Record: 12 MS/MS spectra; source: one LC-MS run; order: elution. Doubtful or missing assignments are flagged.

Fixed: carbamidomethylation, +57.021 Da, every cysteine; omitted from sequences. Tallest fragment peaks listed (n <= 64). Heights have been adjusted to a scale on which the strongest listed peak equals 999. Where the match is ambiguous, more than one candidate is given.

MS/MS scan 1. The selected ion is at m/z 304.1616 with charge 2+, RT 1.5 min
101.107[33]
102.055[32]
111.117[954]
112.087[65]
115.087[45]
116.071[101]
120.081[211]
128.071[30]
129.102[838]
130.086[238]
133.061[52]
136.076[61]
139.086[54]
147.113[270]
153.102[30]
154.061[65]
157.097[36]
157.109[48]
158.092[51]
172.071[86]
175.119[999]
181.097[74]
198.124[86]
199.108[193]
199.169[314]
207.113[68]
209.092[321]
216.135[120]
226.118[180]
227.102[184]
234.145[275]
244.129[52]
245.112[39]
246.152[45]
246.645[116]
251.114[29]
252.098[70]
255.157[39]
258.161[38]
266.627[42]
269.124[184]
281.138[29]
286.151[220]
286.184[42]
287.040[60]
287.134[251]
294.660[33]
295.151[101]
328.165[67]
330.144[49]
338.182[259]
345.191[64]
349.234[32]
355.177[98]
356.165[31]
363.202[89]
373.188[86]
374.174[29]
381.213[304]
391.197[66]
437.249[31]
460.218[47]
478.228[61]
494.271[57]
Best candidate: unidentified
Observed mass: 606.309 Da

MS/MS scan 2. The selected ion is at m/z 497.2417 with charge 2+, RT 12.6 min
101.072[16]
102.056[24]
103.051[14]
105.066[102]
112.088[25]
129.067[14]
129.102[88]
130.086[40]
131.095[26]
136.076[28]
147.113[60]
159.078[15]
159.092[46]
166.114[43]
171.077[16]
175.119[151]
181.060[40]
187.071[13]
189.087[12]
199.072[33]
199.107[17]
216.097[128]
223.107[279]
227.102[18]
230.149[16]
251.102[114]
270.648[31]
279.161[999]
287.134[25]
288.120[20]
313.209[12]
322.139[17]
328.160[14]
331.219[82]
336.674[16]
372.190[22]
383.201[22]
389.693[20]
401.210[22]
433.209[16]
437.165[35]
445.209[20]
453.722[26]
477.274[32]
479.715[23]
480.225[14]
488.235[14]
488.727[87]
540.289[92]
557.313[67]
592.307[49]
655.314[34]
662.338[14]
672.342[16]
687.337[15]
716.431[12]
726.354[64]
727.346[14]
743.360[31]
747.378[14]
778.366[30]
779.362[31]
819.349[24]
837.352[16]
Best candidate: SYADPERR, 95%
Backbone bonds with an ion: 6 of 7 | Observed mass: 992.469 Da
Peak labels: Imm-E = 102.056, Imm-R-NH3 = 112.088, Imm-Y = 136.076, y1 = 175.119, internal-AD = 187.071, internal-PE-CO = 199.107, a2 = 223.107, internal-PE = 227.102, b2 = 251.102, y4-NH3++ = 270.648, y4++ = 279.161, y2-H2O = 313.209, b3 = 322.139, y5-NH3++ = 328.160, y2 = 331.219, y5++ = 336.674, y6++ = 372.190, internal-PER = 383.201, b4 = 437.165, y7-NH3++ = 445.209, y7++ = 453.722, precursor-H2O++ = 488.235, precursor-NH3++ = 488.727, y4-NH3 = 540.289, y4 = 557.313, y5-NH3 = 655.314, y5 = 672.342, y6-NH3 = 726.354

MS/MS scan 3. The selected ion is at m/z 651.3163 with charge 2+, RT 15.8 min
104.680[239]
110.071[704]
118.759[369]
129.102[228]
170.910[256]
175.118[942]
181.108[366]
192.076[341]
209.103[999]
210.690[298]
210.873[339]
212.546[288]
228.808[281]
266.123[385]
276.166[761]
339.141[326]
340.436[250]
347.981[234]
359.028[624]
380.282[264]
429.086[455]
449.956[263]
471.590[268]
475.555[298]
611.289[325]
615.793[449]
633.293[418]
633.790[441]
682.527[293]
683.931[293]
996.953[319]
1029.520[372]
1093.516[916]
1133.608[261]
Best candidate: no reliable match
Observed mass: 1300.618 Da

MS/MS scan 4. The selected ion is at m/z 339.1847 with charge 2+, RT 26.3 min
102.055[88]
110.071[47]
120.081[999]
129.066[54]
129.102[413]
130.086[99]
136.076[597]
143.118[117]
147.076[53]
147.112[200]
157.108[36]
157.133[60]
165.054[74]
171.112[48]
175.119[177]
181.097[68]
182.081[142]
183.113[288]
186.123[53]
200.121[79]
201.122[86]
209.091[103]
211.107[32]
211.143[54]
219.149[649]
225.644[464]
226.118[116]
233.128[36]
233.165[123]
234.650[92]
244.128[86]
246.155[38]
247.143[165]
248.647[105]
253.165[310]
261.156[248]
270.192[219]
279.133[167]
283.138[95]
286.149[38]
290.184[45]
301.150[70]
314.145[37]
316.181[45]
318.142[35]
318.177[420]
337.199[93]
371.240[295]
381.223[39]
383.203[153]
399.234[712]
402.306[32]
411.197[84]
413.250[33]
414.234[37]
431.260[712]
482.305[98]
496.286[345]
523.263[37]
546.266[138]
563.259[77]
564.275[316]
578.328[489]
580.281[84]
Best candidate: no confident match
Observed mass: 676.355 Da

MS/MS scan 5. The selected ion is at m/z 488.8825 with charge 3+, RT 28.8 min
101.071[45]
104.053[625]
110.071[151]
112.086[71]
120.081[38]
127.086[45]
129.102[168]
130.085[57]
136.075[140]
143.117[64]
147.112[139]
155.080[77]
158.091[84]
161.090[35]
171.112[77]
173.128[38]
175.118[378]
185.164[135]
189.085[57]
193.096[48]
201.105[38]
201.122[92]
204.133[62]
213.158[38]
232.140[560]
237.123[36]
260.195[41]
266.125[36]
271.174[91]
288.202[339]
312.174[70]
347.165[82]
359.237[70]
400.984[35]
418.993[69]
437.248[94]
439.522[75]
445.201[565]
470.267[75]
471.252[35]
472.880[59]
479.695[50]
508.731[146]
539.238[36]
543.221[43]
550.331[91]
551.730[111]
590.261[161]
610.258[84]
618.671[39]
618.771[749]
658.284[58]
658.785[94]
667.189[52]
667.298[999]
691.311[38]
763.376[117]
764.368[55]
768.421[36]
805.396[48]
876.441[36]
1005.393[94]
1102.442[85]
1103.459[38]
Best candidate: unknown
Observed mass: 1463.626 Da

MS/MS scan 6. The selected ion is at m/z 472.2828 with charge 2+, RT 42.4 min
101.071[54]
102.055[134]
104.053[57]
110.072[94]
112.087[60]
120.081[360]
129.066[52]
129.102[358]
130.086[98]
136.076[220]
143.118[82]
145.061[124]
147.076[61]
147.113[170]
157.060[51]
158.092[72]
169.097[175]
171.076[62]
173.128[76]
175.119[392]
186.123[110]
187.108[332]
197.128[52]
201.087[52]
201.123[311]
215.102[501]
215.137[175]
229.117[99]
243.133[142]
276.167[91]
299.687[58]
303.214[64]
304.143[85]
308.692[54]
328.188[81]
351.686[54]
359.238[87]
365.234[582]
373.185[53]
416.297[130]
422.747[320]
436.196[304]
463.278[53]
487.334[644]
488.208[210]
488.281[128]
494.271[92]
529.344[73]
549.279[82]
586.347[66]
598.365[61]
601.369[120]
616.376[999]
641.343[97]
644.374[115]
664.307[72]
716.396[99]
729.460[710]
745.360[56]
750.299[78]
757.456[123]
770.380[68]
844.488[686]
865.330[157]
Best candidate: DVIELARK, 35%
Observed mass: 942.551 Da
Peak labels: Imm-E = 102.055, Imm-R-NH3 = 112.087, y1-H2O = 129.102, y1-NH3 = 130.086, y1 = 147.113, a2 = 187.108, b2 = 215.102, y5-H2O++ = 299.687, y2 = 303.214, y5++ = 308.692, b3 = 328.188, y6++ = 365.234, precursor-H2O++ = 463.278, y4 = 487.334, y5-H2O = 598.365, y5 = 616.376, b6 = 641.343, y6 = 729.460

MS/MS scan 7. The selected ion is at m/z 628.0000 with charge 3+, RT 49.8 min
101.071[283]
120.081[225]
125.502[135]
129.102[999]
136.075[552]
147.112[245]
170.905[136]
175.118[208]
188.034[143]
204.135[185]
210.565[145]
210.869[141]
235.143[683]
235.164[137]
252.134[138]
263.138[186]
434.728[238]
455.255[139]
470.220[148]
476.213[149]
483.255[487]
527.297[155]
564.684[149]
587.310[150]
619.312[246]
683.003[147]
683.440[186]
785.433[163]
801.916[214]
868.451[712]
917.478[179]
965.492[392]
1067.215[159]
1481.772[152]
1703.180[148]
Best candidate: YVQKPGPFPPGQGPVEGK, 90%
Backbone bonds with an ion: 5 of 17 | Observed mass: 1880.978 Da
Peak labels: Imm-Q = 101.071, Imm-F = 120.081, y1-H2O = 129.102, Imm-Y = 136.075, y1 = 147.112, y2 = 204.135, a2 = 235.143, internal-PGP = 252.134, b2 = 263.138, y9++ = 434.728, y10++ = 483.255, y16-NH3++ = 801.916, y9 = 868.451, b8 = 917.478, y10 = 965.492

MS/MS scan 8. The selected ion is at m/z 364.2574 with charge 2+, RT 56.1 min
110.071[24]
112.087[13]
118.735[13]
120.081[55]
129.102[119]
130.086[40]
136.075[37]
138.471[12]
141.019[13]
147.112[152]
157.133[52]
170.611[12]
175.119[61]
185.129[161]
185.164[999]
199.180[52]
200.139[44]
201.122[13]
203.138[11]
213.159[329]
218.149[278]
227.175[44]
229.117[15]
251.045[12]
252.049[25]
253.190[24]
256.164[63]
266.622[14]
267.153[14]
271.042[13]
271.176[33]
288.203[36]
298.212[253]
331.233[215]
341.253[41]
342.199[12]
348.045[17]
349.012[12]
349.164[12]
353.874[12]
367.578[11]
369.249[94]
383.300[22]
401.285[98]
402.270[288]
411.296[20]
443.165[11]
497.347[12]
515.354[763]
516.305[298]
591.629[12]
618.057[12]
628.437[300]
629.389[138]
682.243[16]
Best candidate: VLIALAK, 98%
Backbone bonds with an ion: 6 of 6 | Observed mass: 726.500 Da
Peak labels: y1-H2O = 129.102, y1-NH3 = 130.086, y1 = 147.112, internal-IA-CO = 157.133, internal-IA = 185.129, a2 = 185.164, internal-LI-CO = 199.180, y2-H2O = 200.139, y2-NH3 = 201.122, b2 = 213.159, y2 = 218.149, internal-LI = 227.175, internal-ALA = 256.164, internal-LIA = 298.212, y3 = 331.233, internal-IALA = 369.249, y4 = 402.270, internal-LIAL = 411.296, y5 = 515.354, y6 = 628.437

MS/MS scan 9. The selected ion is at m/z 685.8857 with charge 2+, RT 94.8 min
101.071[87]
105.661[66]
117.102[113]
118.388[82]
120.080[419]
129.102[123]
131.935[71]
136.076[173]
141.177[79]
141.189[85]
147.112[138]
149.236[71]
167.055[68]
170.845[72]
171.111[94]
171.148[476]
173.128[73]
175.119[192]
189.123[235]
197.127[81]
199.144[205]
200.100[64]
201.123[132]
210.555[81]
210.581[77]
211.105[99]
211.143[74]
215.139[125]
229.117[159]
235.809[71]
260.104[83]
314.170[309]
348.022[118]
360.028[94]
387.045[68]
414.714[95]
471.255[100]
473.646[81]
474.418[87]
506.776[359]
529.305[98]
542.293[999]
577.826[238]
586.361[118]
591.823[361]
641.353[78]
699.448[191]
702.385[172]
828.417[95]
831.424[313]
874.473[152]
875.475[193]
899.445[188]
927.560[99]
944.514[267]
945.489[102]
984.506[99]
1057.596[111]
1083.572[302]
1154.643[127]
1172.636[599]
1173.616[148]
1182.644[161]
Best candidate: unknown
Observed mass: 1369.757 Da

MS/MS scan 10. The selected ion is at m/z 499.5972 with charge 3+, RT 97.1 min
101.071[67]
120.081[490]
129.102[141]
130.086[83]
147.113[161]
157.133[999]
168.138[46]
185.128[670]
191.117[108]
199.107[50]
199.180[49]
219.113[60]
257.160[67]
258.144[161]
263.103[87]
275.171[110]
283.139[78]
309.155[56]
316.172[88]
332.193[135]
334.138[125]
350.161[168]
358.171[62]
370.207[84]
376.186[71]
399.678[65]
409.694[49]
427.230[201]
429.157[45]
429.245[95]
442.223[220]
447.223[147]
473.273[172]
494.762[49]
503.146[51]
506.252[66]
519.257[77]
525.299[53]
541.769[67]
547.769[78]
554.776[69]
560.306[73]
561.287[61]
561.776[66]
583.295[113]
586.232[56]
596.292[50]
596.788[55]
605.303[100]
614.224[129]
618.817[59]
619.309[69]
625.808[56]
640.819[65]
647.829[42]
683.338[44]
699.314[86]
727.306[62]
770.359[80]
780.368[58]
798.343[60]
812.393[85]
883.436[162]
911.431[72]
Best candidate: IAITSGNMLYTQGK, 60%; IAITSGNMLYTGQK, 15%
Observed mass: 1495.770 Da
Peak labels (best match): Imm-Q = 101.071, y1-H2O = 129.102, y1-NH3 = 130.086, y1 = 147.113, a2 = 157.133, b2 = 185.128, y3 = 332.193, y9++ = 506.252, b6-H2O = 525.299, y12-H2O++ = 647.829, y13-H2O++ = 683.338

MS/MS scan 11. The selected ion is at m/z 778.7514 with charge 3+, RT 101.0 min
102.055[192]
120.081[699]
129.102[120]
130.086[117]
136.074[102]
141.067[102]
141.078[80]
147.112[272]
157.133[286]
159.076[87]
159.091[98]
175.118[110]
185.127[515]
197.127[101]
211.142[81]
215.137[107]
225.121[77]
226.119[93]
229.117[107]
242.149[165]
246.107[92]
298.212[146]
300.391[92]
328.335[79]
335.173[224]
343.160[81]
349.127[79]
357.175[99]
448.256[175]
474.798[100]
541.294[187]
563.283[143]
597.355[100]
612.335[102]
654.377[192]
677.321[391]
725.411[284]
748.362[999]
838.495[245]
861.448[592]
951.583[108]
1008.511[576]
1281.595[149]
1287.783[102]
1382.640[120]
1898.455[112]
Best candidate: none found
Observed mass: 2333.232 Da

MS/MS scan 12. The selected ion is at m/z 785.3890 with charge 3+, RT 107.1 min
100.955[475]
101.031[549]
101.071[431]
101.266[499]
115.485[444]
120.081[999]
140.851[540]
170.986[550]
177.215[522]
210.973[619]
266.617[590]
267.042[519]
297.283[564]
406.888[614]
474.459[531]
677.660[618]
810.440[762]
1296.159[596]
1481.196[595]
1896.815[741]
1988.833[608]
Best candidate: not identified
Observed mass: 2353.145 Da

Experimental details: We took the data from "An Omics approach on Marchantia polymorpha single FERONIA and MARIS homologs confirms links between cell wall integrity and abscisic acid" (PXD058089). The sample comes from Marchantia polymorpha. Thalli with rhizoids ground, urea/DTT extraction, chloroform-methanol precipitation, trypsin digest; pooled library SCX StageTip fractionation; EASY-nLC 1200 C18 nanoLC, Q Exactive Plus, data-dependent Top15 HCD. The sample: run type: fraction series; material: thallus with rhizoids; pooled conditions: Tak-1, Tak-2, Mpfer-1, Mpmri-1; extract: strong cation exchange fractionation; fraction: SCX fraction 8. Proteolysis was carried out with trypsin. Instrument: Q Exactive Plus; fragmentation: HCD.